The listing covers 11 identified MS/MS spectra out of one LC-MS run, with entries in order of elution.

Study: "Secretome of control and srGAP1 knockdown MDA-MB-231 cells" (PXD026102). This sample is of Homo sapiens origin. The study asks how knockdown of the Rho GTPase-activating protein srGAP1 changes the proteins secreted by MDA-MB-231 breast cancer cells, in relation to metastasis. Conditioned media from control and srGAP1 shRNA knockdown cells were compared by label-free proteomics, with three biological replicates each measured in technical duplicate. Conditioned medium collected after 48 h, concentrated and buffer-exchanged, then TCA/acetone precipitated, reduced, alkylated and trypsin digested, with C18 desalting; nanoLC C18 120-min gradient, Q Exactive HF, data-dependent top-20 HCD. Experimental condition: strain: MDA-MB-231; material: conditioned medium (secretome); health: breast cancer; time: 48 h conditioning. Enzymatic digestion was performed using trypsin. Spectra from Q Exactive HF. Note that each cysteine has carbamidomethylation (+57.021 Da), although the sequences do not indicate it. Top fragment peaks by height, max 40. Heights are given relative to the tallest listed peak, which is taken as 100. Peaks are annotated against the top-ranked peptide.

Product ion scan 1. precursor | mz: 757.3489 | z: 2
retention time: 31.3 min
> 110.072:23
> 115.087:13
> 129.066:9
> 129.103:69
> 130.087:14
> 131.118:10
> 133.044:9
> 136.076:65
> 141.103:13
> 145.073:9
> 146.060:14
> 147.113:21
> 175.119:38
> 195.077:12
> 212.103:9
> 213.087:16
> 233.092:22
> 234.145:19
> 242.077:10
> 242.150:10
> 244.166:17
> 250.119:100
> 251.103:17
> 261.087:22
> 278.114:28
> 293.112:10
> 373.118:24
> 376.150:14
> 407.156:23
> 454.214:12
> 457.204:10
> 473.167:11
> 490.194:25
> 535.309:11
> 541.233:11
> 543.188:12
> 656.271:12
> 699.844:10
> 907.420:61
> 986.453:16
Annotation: y1-H2O = 129.103, y1-NH3 = 130.087, imm C(cam) = 133.044, imm Y = 136.076, y1 = 147.113, y2 = 234.145, a2 = 250.119, b2-NH3 = 261.087, b2 = 278.114, int YE = 293.112, int PCD = 373.118, b3 = 407.156, y8^2 = 454.214, b4-H2O = 490.194, y5 = 535.309, y8 = 907.420
Ranking:
* NYETVPCDSTISK (0.99)

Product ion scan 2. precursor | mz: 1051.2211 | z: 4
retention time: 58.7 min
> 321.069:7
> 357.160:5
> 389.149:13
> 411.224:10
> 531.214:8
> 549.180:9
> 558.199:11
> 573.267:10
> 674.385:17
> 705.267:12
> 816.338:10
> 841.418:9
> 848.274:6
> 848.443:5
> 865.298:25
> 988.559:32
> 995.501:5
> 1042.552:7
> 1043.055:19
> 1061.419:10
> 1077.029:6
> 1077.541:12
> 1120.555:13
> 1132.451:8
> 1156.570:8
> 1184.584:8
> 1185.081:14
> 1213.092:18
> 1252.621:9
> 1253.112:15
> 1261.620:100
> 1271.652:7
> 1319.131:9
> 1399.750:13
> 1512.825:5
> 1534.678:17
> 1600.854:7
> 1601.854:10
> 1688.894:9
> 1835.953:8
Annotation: int CC = 321.069, int CPV = 357.160, int CLD = 389.149, int CCLD = 549.180, b5 = 558.199, y6 = 674.385, b6 = 705.267, y22^3 = 841.418, b7-NH3 = 848.274, b7 = 865.298, y8 = 988.559, y16^2 = 995.501, b9 = 1061.419, y17^2 = 1077.029, y18^2 = 1120.555, b10 = 1132.451, y20^2 = 1184.584, y20^2 iso1 = 1185.081, y21^2 = 1213.092, y22-H2O^2 = 1252.621, y22-NH3^2 = 1253.112, y22^2 = 1261.620, y23^2 = 1319.131
Ranking:
* CPDGQFCPVACCLDPGGASYSCCRPLLDKWPTTLSR (0.90)

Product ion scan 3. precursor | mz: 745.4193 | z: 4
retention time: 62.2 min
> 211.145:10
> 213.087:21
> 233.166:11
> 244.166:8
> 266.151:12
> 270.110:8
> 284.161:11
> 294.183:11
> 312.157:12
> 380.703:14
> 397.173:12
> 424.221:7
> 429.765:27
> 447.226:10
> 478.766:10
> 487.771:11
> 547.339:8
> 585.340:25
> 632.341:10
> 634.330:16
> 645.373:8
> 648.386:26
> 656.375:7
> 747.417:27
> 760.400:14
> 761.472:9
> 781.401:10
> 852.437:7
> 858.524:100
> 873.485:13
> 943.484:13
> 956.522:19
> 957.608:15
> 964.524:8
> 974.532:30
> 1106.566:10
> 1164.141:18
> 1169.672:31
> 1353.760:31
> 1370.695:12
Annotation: int PL = 211.145, int PD = 213.087, int SPV-H2O = 266.151, int SPV = 284.161, int PVP = 294.183, int PDV = 312.157, int PSPD = 397.173, b5-H2O = 424.221, y7^2 = 429.765, y4 = 547.339, y10^2 = 585.340, int PPVTHL = 645.373, y5 = 648.386, y6 = 761.472, y7 = 858.524, y21^2 = 1164.141, y10 = 1169.672, y12 = 1353.760
Ranking:
* ASSPVPLPPVTHLDLTPSPDVPLTIMKR (0.90)

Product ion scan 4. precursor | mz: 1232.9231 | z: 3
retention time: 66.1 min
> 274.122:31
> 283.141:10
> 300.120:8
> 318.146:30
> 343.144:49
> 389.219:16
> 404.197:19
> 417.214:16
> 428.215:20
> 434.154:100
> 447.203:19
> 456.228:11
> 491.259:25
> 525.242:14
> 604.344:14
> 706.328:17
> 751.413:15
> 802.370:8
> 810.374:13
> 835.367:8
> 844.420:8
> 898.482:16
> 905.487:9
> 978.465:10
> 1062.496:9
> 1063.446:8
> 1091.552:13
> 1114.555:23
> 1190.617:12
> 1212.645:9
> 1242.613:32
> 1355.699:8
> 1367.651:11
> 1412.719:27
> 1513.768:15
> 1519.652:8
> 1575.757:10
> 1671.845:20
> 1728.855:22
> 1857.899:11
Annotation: b2 = 274.122, int PSD = 300.120, int PGY = 318.146, int PGYV = 417.214, int PSDK = 428.215, b3 = 434.154, y6 = 706.328, y7 = 835.367, y9 = 1062.496, y24^2 = 1367.651, y28^2 = 1575.757, y15 = 1671.845
Ranking:
* CLCLPGYVPSDKPNYCTPLNTALNLEKDSDLE (0.90)

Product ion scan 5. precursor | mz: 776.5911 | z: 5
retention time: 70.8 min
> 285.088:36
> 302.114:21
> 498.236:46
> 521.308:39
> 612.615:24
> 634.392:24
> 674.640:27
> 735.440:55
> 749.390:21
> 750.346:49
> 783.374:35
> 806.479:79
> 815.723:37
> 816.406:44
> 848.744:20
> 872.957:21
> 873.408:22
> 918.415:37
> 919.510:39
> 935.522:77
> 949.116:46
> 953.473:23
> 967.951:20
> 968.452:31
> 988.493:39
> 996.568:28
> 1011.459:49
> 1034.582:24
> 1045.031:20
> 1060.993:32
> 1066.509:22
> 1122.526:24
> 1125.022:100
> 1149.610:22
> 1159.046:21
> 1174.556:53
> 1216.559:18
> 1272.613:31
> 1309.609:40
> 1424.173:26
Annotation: int WD = 302.114, int PVWD = 498.236, y4 = 521.308, y5 = 634.392, y6 = 735.440, b18^3 = 750.346, b19^3 = 783.374, y7 = 806.479, b20^3 = 815.723, b21^3 = 848.744, y8 = 935.522, b23^3 = 949.116, y9 = 1034.582, b18^2 = 1125.022, y10 = 1149.610, b19^2 = 1174.556, b21^2 = 1272.613
Ranking:
* VQWPPRELCSACHNERLDVPVWDVEATLNFLK (0.90)

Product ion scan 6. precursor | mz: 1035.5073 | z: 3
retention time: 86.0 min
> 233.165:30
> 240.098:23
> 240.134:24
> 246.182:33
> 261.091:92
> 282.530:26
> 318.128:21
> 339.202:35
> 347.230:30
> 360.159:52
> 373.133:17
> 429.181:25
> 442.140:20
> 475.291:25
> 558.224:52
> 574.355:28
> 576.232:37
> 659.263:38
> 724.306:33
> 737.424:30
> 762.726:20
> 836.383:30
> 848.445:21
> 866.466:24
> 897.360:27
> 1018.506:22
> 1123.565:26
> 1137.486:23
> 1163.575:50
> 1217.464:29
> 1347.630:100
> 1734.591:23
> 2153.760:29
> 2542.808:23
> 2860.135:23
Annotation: y2 = 246.182, b2 = 261.091, y3 = 347.230, b3 = 360.159, b4-H2O = 429.181, y4 = 475.291, b5-H2O = 558.224, y5 = 574.355, b5 = 576.232, y6 = 737.424, b7 = 836.383, y7-H2O = 848.445, y7 = 866.466, y9 = 1123.565, b10 = 1163.575
Ranking:
* [+42.0106]-AM[+15.9949]VSEFLKQAWFIENEEQEYVQTVK (0.99)

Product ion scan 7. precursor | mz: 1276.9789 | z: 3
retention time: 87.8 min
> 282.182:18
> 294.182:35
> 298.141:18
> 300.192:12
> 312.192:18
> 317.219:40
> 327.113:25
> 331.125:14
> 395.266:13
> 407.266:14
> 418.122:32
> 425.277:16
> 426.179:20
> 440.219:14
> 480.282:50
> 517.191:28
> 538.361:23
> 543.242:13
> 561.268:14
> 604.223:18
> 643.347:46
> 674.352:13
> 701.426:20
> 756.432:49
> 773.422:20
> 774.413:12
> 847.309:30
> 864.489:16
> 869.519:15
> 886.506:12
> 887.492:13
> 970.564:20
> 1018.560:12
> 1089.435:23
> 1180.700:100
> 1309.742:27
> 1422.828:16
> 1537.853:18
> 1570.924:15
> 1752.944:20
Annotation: b3-H2O = 282.182, int PLT-H2O = 294.182, int PEA = 298.141, b3 = 300.192, int PLT = 312.192, y3 = 317.219, int SQD = 331.125, b4-H2O = 395.266, int PCC = 418.122, int PLTI = 425.277, int LYY = 440.219, y4 = 480.282, int PCCV = 517.191, int PLTIL = 538.361, int PEASAS = 543.242, int PCCVS = 604.223, y5 = 643.347, int PLTILY = 701.426, y6 = 756.432, b7-H2O = 773.422, b7-NH3 = 774.413, y7 = 869.519, b8-H2O = 886.506, b8-NH3 = 887.492, y8 = 970.564, b9 = 1018.560, y10 = 1180.700, y11 = 1309.742, y12 = 1422.828, y13 = 1537.853, y15 = 1752.944
Ranking:
* VLSLYNTINPEASASPCCVSQDLEPLTILYYIGK (0.90)

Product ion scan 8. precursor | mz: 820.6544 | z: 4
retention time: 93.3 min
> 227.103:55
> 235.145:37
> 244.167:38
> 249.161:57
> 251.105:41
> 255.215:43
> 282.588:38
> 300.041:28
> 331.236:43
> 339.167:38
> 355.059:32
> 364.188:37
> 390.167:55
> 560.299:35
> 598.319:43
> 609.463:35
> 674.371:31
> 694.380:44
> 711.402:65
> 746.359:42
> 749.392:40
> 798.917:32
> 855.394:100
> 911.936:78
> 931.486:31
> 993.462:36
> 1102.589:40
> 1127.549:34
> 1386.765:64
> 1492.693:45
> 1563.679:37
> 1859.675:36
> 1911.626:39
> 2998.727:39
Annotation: y3 = 331.236, b3-NH3 = 339.167, int YLS = 364.188, b5 = 598.319, b6-NH3 = 694.380, b6 = 711.402, y12^2 = 746.359, y14^2 = 855.394, y15^2 = 911.936, y8 = 931.486, y16^2 = 993.462
Ranking:
* QINLELYASYVYLSMSYYFDRDDVALK (0.90)

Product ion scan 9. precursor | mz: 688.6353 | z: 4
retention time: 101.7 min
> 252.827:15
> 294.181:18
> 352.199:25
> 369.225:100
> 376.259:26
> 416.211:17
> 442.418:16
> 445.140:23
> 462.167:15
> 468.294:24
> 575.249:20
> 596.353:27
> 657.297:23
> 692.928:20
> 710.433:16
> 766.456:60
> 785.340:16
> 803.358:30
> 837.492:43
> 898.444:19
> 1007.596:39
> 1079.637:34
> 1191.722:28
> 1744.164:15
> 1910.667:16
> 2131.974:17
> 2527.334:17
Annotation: int VPP = 294.181, y3-NH3 = 352.199, y3 = 369.225, b4-NH3 = 445.140, b4 = 462.167, y4 = 468.294, b5 = 575.249, y5 = 596.353, b6-NH3 = 657.297, y7 = 766.456, b7-H2O = 785.340, b7 = 803.358, y8 = 837.492, b8-H2O = 898.444, y10 = 1007.596, y12 = 1191.722
Ranking:
* QSMDLVELVSLFPTLAGLAGLQVPPR (0.90)

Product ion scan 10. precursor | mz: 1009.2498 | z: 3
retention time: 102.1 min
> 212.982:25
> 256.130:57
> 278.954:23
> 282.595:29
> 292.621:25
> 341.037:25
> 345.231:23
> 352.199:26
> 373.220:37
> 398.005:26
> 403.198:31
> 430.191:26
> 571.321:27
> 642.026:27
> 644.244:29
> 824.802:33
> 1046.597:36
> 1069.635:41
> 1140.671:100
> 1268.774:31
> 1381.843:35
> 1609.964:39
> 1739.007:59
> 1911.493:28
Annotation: b3-H2O = 256.130, y3 = 373.220, b4-H2O = 403.198, b10 = 1046.597, y10 = 1069.635, y11 = 1140.671, y12 = 1268.774, y13 = 1381.843, y15 = 1609.964, y16 = 1739.007
Ranking:
* TATFAISILQQIELDLKATQALVLAPTR (0.90)

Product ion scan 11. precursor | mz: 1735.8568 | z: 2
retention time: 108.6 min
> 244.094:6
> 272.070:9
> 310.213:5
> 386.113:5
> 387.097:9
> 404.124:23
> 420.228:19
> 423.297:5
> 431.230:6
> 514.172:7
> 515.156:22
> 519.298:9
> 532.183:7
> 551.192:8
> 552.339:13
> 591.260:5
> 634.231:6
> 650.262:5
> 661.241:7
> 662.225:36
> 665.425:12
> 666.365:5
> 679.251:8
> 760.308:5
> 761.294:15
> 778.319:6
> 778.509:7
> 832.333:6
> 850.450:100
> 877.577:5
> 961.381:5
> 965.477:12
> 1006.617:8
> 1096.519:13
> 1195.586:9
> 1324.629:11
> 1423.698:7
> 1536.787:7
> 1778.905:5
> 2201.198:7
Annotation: int DQ = 244.094, b2-NH3 = 272.070, int PVL = 310.213, b3-H2O = 386.113, b3-NH3 = 387.097, b3 = 404.124, y3 = 420.228, int PVLI = 423.297, int PSFV = 431.230, b4-H2O = 514.172, b4-NH3 = 515.156, y4 = 519.298, b4 = 532.183, int CDQF = 551.192, int PVLIE = 552.339, int PSFVC = 591.260, b5-H2O = 661.241, b5-NH3 = 662.225, int PVLIEI = 665.425, y5 = 666.365, b5 = 679.251, b6-H2O = 760.308, b6-NH3 = 761.294, b6 = 778.319, b7-NH3 = 832.333, y7 = 850.450, b8-NH3 = 961.381, y8 = 965.477, y9 = 1096.519, y10 = 1195.586, y11 = 1324.629, y12 = 1423.698, y13 = 1536.787, y15 = 1778.905, y19 = 2201.198
Ranking:
* QCDQFVAEYEPVLIEILVEVMDPSFVCLK (0.99)